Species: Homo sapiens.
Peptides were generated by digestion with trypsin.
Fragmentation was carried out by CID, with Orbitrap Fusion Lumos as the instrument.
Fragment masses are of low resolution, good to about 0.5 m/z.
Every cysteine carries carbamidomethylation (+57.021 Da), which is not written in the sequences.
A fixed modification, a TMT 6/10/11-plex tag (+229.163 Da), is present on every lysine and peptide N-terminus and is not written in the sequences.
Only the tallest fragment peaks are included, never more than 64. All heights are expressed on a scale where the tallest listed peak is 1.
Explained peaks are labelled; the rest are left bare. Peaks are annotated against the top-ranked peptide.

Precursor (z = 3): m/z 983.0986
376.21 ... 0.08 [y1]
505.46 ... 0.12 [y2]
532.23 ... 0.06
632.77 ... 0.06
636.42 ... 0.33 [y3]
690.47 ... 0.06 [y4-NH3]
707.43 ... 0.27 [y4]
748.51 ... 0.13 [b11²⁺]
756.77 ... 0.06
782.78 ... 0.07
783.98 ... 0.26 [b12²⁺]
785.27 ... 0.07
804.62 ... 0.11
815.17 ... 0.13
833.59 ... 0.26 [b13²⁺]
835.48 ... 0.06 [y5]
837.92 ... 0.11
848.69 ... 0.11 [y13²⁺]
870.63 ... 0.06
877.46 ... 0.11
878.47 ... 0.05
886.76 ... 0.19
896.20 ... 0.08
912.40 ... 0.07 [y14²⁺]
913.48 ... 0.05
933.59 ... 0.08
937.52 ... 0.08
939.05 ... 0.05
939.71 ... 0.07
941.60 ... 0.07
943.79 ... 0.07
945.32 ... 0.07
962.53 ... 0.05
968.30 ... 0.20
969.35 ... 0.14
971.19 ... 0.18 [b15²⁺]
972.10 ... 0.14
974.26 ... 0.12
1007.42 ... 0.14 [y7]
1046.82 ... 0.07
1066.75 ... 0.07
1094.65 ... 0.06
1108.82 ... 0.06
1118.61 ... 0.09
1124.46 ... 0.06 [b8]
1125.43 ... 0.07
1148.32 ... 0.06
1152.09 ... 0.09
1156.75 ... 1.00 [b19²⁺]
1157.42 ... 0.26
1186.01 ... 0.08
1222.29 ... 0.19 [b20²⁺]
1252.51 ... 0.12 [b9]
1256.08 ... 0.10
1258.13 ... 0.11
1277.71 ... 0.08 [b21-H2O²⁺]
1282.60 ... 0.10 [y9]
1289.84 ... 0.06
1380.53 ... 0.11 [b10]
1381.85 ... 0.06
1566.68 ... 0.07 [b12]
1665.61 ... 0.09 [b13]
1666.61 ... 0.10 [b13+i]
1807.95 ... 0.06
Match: N[Deamidated]ADMSEDMQQDAVDCATQAMEK (0.85)
Explained intensity: 52% | Backbone bonds with an ion: 12 of 21 | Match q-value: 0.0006 | Source protein: Dynein light chain 2, cytoplasmic (DYNLL2, Q96FJ2) | Order taken from the database: N1-M8, D14-C15, A16-T17